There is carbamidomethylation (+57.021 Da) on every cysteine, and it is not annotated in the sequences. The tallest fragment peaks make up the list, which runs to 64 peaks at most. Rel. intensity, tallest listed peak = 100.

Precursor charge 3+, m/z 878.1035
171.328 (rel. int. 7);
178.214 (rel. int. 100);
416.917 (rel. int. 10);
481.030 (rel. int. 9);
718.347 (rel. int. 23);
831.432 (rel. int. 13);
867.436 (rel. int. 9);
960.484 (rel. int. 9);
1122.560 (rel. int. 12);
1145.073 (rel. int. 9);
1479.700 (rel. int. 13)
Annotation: 718.347 -> y6 | 831.432 -> y7 +I | 1122.560 -> y9 +YQ | 1479.700 -> y12 +LED | 1145.073 -> y20²⁺
Top hit: K(+114.04)TATQTGHTLLEDYQIVDNSQR
Confidence: 0.60
Not ruled out: another sequence or form (confidence 0.40)
Precursor neutral mass: 2631.289 Da

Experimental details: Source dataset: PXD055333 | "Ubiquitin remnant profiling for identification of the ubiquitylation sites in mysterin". The biological source of the sample is Homo sapiens. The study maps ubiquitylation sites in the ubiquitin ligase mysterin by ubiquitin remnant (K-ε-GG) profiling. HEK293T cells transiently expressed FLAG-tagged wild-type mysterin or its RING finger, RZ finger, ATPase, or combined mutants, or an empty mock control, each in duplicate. Sample conditions: strain: HEK293T; material: cells; genotype: mysterin RING finger and ATPase mutant (H4014N/K2426A/K2775A) overexpression; extract: K-ε-GG ubiquitin remnant peptide enrichment. Peptides were generated by digestion with trypsin. Spectra were acquired by HCD fragmentation; the instrument was Orbitrap Fusion Lumos.